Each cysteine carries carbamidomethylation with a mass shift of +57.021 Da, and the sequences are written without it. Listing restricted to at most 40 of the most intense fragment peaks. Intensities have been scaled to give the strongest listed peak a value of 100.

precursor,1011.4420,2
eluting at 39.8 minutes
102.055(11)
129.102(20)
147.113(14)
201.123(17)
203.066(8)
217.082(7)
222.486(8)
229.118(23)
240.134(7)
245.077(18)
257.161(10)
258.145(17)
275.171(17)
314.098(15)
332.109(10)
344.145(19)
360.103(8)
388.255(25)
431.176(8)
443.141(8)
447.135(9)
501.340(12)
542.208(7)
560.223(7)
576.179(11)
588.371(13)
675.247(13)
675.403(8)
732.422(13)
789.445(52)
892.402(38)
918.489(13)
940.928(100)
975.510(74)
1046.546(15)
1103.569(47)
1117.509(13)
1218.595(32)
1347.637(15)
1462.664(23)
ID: VEDSEDEDGAGEGGSSLLQK (prob. 99%)
PTMs: none
Elemental formula: C80H128N22O39
Monoisotopic mass: 2020.8709 Da
Share of listed intensity explained: 77%
Bond coverage: 18 of 19
Source protein: Protein KRI1 homolog (KRI1, Q8N9T8)
Location: 168-187
Species: Homo sapiens
Precursor neutral mass: 2020.869 Da
Annotation:
102.055: imm. E
129.102: y1-H2O
147.113: y1
201.123: a2
203.066: DS internal
217.082: SE internal
229.118: b2
245.077: ED internal
257.161: y2-H2O
258.145: y2-NH3
275.171: y2
314.098: EDS-H2O internal
332.109: EDS internal
344.145: b3
360.103: DED internal
388.255: y3
431.176: b4
447.135: DSED internal
501.340: y4
542.208: b5-H2O
560.223: b5
588.371: y5
675.247: b6
675.403: y6
732.422: y7
789.445: y8
918.489: y9
975.510: y10
1046.546: y11
1103.569: y12
1218.595: y13
1347.637: y14
1462.664: y15

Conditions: The sample analysed here came from Homo sapiens. Sample conditions: material: bladder tissue; method: LC-MS/MS, Q Exactive HF. Fragmentation technique: HCD.